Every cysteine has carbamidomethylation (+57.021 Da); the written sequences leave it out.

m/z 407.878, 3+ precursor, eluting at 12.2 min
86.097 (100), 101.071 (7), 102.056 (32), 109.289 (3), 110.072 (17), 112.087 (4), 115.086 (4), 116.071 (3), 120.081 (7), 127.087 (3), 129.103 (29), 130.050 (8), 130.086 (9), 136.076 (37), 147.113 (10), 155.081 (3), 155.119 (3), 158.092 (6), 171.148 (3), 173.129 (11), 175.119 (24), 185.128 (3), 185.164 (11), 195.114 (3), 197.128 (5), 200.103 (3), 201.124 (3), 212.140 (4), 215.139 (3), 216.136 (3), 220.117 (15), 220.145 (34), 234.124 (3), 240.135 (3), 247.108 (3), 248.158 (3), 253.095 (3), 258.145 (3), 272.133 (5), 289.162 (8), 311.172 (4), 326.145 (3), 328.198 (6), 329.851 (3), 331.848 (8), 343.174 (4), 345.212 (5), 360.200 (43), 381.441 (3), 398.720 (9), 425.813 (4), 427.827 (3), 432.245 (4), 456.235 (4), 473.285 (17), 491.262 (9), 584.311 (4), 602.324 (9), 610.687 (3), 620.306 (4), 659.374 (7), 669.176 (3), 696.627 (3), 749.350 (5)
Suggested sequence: KAQYEEIANR
Match confidence: firm
Alternatives: none found
Molecular formula: C52H84N16O18 | Explained intensity: 55% | Cleavages seen: 7 of 9 | Species: Homo sapiens | Termini: one end was not made by the enzyme | Order not fixed by the main ion series: K1-Q3
Peak identities: imm. L/I = 86.097, imm. Q = 101.071, imm. E = 102.056, imm. R-NH3 = 112.087, imm. Y = 136.076, y1-NH3 = 158.092, y1 = 175.119, internal IA = 185.128, internal AQ = 200.103, y2-NH3 = 272.133, y2 = 289.162, b3-NH3 = 311.172, b3 = 328.198, y3-NH3 = 343.174, y3 = 360.200, y4 = 473.285, b4 = 491.262, y5-H2O = 584.311, y5 = 602.324, b5 = 620.306, b6 = 749.350

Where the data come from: The biological source of the sample is Toxoplasma gondii RH. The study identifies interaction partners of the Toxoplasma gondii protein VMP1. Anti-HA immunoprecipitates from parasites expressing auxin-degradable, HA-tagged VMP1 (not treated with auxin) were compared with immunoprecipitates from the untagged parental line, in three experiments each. The proteins had been digested by trypsin. The instrument was Q Exactive HF, and the fragmentation method was HCD.